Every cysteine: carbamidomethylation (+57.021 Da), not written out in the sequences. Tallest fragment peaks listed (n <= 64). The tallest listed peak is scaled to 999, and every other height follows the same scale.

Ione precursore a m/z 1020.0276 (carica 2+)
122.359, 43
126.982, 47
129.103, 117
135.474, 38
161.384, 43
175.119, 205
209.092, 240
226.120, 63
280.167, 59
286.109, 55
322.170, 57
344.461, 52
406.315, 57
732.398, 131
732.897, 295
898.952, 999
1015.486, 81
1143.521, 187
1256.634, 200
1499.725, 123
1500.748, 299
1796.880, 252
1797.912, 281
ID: NKPSLGWLQSAYKEFDR, fairly confident
PTMs: none
Formula: C93H139N25O27
Precursor error: +6.6 ppm
Peak identities:
- y1, 175.119
- y8, 1015.486
- y9, 1143.521
- y10, 1256.634
- y12, 1499.725
- y15, 1796.880
- y15(2+), 898.952
- b2-NH3, 226.120

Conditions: The sample was prepared from Homo sapiens. Enzyme used for proteolysis: trypsin. The fragments were produced by HCD.